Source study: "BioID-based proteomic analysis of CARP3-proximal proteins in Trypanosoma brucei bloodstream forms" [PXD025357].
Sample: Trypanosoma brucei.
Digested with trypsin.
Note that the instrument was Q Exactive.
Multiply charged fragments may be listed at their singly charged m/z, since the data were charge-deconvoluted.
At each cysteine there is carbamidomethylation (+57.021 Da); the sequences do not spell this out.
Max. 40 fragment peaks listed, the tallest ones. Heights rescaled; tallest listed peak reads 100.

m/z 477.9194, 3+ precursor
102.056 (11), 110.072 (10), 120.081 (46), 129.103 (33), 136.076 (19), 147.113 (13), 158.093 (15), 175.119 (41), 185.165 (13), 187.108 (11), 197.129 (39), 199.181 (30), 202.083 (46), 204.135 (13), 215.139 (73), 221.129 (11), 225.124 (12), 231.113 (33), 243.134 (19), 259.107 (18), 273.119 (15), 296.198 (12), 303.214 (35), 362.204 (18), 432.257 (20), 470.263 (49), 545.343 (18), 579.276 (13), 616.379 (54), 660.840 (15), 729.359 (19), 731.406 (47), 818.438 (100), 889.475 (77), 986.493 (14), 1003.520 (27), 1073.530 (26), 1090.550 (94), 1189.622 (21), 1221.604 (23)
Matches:
  ELVSNASDALEKR - 0.99
PTMs: none | Monoisotopic mass: 1430.7365 Da | Bonds covered: 11 of 12 | From protein: Heat shock protein, mitochondrial, putative (Tb11.02.0250, Q386P5) | Location: 144-156 | Taxon: Trypanosoma brucei | Stretches of unproven order: E1-L2
Labelled peaks: 175.119: y1 +R, 303.214: y2 +K, 432.257: y3 +E, 545.343: y4 +L, 616.379: y5 +A, 731.406: y6 +D, 818.438: y7 +S, 889.475: y8 +A, 1003.520: y9 +N, 1090.550: y10 +S, 1189.622: y11 +V, 243.134: b2 +EL, 158.093: y1-NH3, 986.493: y9-NH3, 1073.530: y10-NH3, 225.124: b2-H2O, 102.056: a1, 215.139: a2, 187.108: int VS, 202.083: int SN, 273.119: int SNA